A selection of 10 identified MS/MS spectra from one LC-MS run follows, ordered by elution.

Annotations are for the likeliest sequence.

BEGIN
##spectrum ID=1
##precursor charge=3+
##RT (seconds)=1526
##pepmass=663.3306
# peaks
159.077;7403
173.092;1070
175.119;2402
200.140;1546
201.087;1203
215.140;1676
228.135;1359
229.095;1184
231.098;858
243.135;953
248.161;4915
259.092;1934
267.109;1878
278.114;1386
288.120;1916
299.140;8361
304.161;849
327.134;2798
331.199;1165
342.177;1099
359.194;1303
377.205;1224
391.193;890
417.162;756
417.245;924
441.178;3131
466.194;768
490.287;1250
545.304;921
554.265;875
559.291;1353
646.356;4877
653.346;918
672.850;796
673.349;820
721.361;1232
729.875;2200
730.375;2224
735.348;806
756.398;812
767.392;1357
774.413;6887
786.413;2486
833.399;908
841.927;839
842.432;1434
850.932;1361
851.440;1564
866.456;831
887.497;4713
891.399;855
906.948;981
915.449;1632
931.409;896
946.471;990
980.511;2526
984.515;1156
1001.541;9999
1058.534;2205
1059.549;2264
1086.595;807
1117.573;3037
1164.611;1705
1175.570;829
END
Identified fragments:
| m/z | ion |
|---|---|
| 248.161 | y2 +TK |
| 377.205 | y3 +E |
| 490.287 | y4 +L |
| 653.346 | y5 +Y |
| 767.392 | y6 +N |
| 866.456 | y7 +V |
| 980.511 | y8 +N |
| 1117.573 | y9 +H |
| 559.291 | y9++ |
| 672.850 | y11++ +NL |
| 729.875 | y12++ +N |
| 786.413 | y13++ +I |
| 850.932 | y14++ +E |
| 915.449 | y15++ +E |
| 159.077 | b2 +SA |
| 288.120 | b3 +E |
| 417.162 | b4 +E |
| 359.194 | y3-H2O |
| 721.361 | y12-NH3++ |
| 841.927 | y14-H2O++ |
| 842.432 | y14-NH3++ |
| 906.948 | y15-NH3++ |
| 342.177 | INN internal |
| 673.349 | y11++ M+1 |
| 730.375 | y12++ M+1 |
| 851.440 | y14++ M+1 |
Rank 1: SAEEINNLHNVNYLETK (0.99)
Elemental formula: C85H134N24O31
Share of listed intensity explained: 38%
Bonds covered: 13 of 16
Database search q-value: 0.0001

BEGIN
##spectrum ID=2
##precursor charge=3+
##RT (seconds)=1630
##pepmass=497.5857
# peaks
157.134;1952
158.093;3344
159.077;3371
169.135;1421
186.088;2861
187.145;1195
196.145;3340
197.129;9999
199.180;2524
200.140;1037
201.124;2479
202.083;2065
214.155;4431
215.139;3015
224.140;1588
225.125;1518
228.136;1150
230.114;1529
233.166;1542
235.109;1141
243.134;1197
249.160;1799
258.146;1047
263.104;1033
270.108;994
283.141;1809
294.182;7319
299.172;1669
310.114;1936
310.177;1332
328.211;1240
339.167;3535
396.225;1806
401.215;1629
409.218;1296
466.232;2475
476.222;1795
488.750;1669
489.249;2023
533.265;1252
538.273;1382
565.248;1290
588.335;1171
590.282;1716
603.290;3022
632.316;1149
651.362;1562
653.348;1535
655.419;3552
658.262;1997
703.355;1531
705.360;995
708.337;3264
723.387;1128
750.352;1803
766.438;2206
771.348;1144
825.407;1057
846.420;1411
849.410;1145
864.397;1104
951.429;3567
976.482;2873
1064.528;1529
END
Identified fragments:
| m/z | ion |
|---|---|
| 294.182 | y2 +FK |
| 466.232 | y4 +GD |
| 603.290 | y5 +H |
| 750.352 | y6 +F |
| 864.397 | y7 +N |
| 951.429 | y8 +S |
| 476.222 | y8++ |
| 1064.528 | y9 +L |
| 224.140 | b2-H2O |
| 225.125 | b2-NH3 |
| 339.167 | b3-NH3 |
| 409.218 | b4-H2O |
| 723.387 | b7-H2O |
| 533.265 | b10-NH3++ |
| 590.282 | b11-H2O++ |
| 214.155 | a2 |
| 299.172 | INA internal |
| 310.114 | HGD internal |
Rank 1: QINALSNFHGDFK (0.99)
Elemental formula: C67H99N19O20
Share of listed intensity explained: 32%
Bonds covered: 7 of 12
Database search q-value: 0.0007

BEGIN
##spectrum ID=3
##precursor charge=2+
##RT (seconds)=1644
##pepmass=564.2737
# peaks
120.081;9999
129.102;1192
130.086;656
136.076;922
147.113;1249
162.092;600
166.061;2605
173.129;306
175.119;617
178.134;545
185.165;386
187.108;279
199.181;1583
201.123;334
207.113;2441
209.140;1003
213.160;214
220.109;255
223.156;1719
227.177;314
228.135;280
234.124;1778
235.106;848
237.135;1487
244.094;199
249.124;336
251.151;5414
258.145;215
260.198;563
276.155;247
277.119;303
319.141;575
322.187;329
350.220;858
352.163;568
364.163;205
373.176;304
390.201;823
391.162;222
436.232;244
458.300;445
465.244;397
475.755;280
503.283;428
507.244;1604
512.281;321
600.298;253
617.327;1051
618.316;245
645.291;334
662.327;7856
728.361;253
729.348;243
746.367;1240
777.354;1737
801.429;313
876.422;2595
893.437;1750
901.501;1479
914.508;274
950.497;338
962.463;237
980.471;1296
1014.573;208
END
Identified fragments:
| m/z | ion |
|---|---|
| 147.113 | y1 +K |
| 276.155 | y2 +E |
| 390.201 | y3 +N |
| 503.283 | y4 +L |
| 617.327 | y5 +N |
| 746.367 | y6 +E |
| 893.437 | y7 +F |
| 980.471 | y8 +S |
| 235.106 | b2 +FS |
| 129.102 | y1-H2O |
| 130.086 | y1-NH3 |
| 258.145 | y2-H2O |
| 373.176 | y3-NH3 |
| 600.298 | y5-NH3 |
| 728.361 | y6-H2O |
| 729.348 | y6-NH3 |
| 962.463 | y8-H2O |
| 364.163 | b3-H2O |
| 207.113 | a2 |
| 391.162 | FEN internal |
| 120.081 | immonium F |
Rank 1: FSFENLNEK (0.99)
Elemental formula: C51H74N12O17
Share of listed intensity explained: 37%
Bonds covered: 8 of 8
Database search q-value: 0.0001
Probable second peptide in the scan: LHVDPENFR/2 at m/z 563.79, with y1 175.119, b2 251.151, y2 322.187, b3 350.220, y3 436.232, b4 465.244, y5 662.327, y6 777.354, y7 876.422

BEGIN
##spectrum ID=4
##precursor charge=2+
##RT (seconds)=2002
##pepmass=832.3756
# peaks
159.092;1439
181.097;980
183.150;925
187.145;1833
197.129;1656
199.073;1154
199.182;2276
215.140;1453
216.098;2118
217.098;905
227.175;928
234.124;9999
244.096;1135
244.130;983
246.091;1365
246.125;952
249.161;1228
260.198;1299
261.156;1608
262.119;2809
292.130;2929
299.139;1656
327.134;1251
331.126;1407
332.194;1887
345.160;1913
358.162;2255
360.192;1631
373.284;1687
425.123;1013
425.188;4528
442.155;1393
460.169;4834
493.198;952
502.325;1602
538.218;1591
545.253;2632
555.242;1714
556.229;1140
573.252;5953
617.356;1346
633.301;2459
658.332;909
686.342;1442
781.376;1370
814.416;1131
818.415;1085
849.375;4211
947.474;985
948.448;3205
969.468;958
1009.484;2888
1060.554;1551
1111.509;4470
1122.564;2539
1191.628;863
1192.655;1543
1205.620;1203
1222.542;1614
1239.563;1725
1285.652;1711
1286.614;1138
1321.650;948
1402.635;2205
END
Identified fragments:
| m/z | ion |
|---|---|
| 261.156 | y2 +NK |
| 332.194 | y3 +A |
| 633.301 | y5 +WD |
| 849.375 | y7 +SE |
| 948.448 | y8 +V |
| 1111.509 | y9 +Y |
| 1239.563 | y10 +Q |
| 1402.635 | y11 +Y |
| 262.119 | b2 +NF |
| 425.188 | b3 +Y |
| 244.130 | y2-NH3 |
| 1222.542 | y10-NH3 |
| 234.124 | a2 |
| 159.092 | immonium W |
Rank 1: NFYQYVSEWDANK (0.99)
Elemental formula: C77H102N18O24
Share of listed intensity explained: 35%
Bonds covered: 8 of 12
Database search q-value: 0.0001

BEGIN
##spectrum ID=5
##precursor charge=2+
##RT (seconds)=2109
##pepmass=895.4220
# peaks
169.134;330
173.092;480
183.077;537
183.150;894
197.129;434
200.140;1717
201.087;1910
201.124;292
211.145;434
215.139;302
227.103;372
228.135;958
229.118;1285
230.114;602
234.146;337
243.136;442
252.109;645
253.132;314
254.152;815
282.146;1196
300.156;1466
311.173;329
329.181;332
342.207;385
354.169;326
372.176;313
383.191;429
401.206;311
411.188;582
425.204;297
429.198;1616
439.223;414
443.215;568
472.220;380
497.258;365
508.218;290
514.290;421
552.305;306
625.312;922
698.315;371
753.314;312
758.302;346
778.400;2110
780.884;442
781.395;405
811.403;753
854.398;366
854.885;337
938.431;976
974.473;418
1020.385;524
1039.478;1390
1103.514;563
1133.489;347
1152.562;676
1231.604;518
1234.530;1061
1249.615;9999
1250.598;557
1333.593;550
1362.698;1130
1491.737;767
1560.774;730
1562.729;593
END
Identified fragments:
| m/z | ion |
|---|---|
| 758.302 | y6 |
| 1020.385 | y8 +DF |
| 1133.489 | y9 +I |
| 1234.530 | y10 +T |
| 1333.593 | y11 +V |
| 1562.729 | y13 +TQ |
| 228.135 | b2 +NI |
| 329.181 | b3 +T |
| 311.173 | b3-H2O |
| 439.223 | b4-H2O |
| 200.140 | a2 |
Rank 1: NITQVTIDFSYMDDK (0.90)
Elemental formula: C78H120N18O28S
Share of listed intensity explained: 14%
Bonds covered: 7 of 14
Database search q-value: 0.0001

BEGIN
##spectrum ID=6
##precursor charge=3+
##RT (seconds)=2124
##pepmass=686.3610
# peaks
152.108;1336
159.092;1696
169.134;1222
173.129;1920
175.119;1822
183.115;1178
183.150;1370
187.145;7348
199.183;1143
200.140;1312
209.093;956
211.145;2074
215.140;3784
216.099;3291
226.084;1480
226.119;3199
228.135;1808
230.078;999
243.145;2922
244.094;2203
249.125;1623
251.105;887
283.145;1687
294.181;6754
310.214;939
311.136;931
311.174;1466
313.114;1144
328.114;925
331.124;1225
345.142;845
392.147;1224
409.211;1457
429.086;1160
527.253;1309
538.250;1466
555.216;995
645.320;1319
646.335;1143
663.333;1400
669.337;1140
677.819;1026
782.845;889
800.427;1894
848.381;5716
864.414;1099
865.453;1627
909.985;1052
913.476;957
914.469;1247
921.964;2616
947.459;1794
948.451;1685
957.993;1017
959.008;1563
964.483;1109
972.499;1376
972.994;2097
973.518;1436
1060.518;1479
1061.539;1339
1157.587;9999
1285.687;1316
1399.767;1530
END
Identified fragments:
| m/z | ion |
|---|---|
| 294.181 | y2 +FK |
| 409.211 | y3 +D |
| 538.250 | y4 +E |
| 848.381 | y6 +YF |
| 947.459 | y7 +V |
| 1060.518 | y8 +L |
| 1157.587 | y9 +P |
| 1285.687 | y10 +K |
| 800.427 | y13++ +SLN |
| 921.964 | y15++ +NE |
| 972.499 | y16++ +T |
| 215.140 | b2 +LT |
| 311.174 | b3-H2O |
| 527.253 | b5-H2O |
| 187.145 | a2 |
| 183.150 | PL-CO internal |
| 200.140 | LN-CO internal |
| 211.145 | PL internal |
| 216.099 | TN internal |
| 226.084 | NE-H2O internal |
| 228.135 | LN internal |
| 243.145 | NK internal |
| 244.094 | NE internal |
| 310.214 | PLV internal |
| 313.114 | NES-H2O internal |
| 331.124 | NES internal |
| 345.142 | TNE internal |
| 392.147 | FED internal |
| 972.994 | y16++ M+1 |
Rank 1: LTNESLNKPLVYFEDFK (0.99)
Elemental formula: C96H145N21O29
Share of listed intensity explained: 61%
Bonds covered: 11 of 16
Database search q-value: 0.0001

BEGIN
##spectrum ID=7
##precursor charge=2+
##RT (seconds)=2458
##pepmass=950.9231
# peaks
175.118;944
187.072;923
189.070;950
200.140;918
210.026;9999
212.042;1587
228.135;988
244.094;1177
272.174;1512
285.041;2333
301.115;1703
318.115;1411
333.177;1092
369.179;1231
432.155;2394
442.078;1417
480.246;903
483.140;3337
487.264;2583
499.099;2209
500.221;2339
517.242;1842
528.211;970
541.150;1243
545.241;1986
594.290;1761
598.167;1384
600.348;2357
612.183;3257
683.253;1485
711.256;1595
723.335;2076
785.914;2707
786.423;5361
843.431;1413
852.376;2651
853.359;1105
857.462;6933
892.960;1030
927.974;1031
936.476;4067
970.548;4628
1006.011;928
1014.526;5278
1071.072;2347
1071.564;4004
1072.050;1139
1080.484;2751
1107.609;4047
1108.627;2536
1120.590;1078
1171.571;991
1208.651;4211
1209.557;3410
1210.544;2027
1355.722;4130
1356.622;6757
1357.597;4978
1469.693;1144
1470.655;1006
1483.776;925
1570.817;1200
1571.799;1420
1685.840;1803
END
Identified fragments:
| m/z | ion |
|---|---|
| 333.177 | y3 +GEK |
| 480.246 | y4 +F |
| 594.290 | y5 +N |
| 723.335 | y6 +E |
| 852.376 | y7 +E |
| 1080.484 | y9 +EV |
| 1469.693 | y12 +IFE |
| 189.070 | b2 +MG |
| 318.115 | b3 +E |
| 432.155 | b4 +N |
| 545.241 | b5 +I |
| 528.211 | b5-NH3 |
| 517.242 | a5 |
Rank 1: MGENIFEEVEENFGEK (0.99)
Elemental formula: C82H121N19O31S
Share of listed intensity explained: 15%
Bonds covered: 10 of 15
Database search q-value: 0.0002

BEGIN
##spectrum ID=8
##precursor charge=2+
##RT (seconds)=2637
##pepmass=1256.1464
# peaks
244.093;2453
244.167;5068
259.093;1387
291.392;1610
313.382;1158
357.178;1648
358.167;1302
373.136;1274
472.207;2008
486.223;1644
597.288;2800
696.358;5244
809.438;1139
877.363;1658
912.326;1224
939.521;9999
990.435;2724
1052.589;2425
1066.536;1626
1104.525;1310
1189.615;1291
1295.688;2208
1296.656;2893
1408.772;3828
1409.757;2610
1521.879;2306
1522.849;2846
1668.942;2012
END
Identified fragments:
| m/z | ion |
|---|---|
| 244.167 | y2 +PK |
| 939.521 | y8 |
| 1052.589 | y9 +I |
| 1295.688 | y11 +NE |
| 1408.772 | y12 +L |
| 1521.879 | y13 +I |
| 1668.942 | y14 +F |
| 357.178 | b3 +INE |
| 486.223 | b4 +E |
| 990.435 | b8 |
| 244.093 | NE internal |
| 259.093 | EE internal |
| 373.136 | NEE internal |
| 472.207 | NEEV internal |
| 597.288 | PLEEQ internal |
| 696.358 | PLEEQV internal |
Rank 1: INEEVEEFILNEIPLEEQVPK (0.90)
Elemental formula: C113H179N25O39
Share of listed intensity explained: 70%
Bonds covered: 9 of 20
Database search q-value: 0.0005

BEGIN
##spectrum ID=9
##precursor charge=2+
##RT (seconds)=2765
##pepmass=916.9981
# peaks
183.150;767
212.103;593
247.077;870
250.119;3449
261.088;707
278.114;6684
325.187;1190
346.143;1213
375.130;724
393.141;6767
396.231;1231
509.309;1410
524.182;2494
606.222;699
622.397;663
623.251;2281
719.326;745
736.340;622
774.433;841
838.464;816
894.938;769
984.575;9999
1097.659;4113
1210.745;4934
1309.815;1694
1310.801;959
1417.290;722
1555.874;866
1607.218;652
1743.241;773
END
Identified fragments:
| m/z | ion |
|---|---|
| 774.433 | y7 |
| 984.575 | y9 +PI |
| 1097.659 | y10 +L |
| 1210.745 | y11 +I |
| 1309.815 | y12 +V |
| 1555.874 | y14 +DM |
| 278.114 | b2 +NY |
| 393.141 | b3 +D |
| 524.182 | b4 +M |
| 623.251 | b5 +V |
| 736.340 | b6 +I |
| 261.088 | b2-NH3 |
| 375.130 | b3-H2O |
| 606.222 | b5-NH3 |
| 250.119 | a2 |
| 247.077 | DM internal |
| 325.187 | PIN internal |
| 346.143 | DMV internal |
| 509.309 | PINAL internal |
Rank 1: NYDMVILPINALSELK (0.90)
Elemental formula: C83H137N19O25S
Share of listed intensity explained: 86%
Bonds covered: 7 of 15
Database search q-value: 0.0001

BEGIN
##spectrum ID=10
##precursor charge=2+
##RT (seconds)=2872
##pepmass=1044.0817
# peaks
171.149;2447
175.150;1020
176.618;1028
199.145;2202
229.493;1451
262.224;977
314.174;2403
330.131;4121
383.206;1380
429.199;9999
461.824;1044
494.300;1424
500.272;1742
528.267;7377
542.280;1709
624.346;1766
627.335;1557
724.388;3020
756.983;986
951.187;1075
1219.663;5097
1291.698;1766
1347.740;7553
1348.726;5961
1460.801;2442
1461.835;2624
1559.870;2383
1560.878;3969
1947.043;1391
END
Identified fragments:
| m/z | ion |
|---|---|
| 494.300 | y4 |
| 724.388 | y6 +TE |
| 1219.663 | y10 |
| 1347.740 | y12 +GA |
| 1460.801 | y13 +I |
| 1559.870 | y14 +V |
| 199.145 | b2 +VV |
| 314.174 | b3 +D |
| 429.199 | b4 +D |
| 528.267 | b5 +V |
| 627.335 | b6 +V |
| 171.149 | a2 |
| 500.272 | a5 |
| 330.131 | VDD internal |
| 383.206 | PWV internal |
| 1560.878 | y14 M+1 |
Rank 1: VVDDVVIGAPWVITESFIK (0.99)
Elemental formula: C99H155N21O28
Share of listed intensity explained: 72%
Bonds covered: 9 of 18
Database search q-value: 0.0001

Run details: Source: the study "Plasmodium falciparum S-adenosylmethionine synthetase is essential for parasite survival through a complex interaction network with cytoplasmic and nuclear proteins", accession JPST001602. Biotin labelling (50 µM); streptavidin bead enrichment; SP3 tryptic digestion; nanoLC on HSS-T3 C18 with a 40-min gradient; Orbitrap Exploris 480 positive-mode DDA Top10; label-free quantification in MaxQuant; three technical replicates. Sample conditions: organism: Plasmodium falciparum; strain: NF54; extract: streptavidin pull-down of biotinylated proteins; method: nanoLC-MS/MS Orbitrap Exploris 480 DDA positive mode. Digestion enzyme: trypsin. These are HCD spectra.